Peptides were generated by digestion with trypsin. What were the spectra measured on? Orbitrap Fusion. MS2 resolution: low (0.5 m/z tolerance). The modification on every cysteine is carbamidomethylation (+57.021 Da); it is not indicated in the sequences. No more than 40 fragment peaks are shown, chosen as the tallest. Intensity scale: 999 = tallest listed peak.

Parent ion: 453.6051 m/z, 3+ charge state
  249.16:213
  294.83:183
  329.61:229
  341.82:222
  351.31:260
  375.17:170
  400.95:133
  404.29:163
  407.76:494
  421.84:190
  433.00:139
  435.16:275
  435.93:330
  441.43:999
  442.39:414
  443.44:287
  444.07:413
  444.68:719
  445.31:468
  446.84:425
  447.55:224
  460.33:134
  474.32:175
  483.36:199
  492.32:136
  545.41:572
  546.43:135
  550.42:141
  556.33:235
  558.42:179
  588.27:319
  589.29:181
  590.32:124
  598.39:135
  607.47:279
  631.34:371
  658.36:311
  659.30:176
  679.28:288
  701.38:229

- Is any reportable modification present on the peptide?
  No, none to report.

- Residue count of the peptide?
  Length: 12 residues.

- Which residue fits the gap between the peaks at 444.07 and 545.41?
  The two peaks differ by 101.34; this matches threonine (T), residue mass 101.05.

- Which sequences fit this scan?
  {"RSSEQLLTIALK": "near certain"}

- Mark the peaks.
  m/z 545.41: y5
m/z 407.76: b7++
m/z 444.07: y4
m/z 588.27: b5
m/z 658.36: y6
m/z 351.31: b6++
m/z 329.61: y6++
m/z 701.38: b6
m/z 294.83: b5++
m/z 558.42: y10++
m/z 659.30: y6 13C
m/z 550.42: b10++
m/z 546.43: y5 13C
m/z 460.33: b4

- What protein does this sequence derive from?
  Uncharacterized protein (KP509_21G008200, A0A8T2SAQ1), residues 199 to 210 (not unique: other genes encoding it, 9).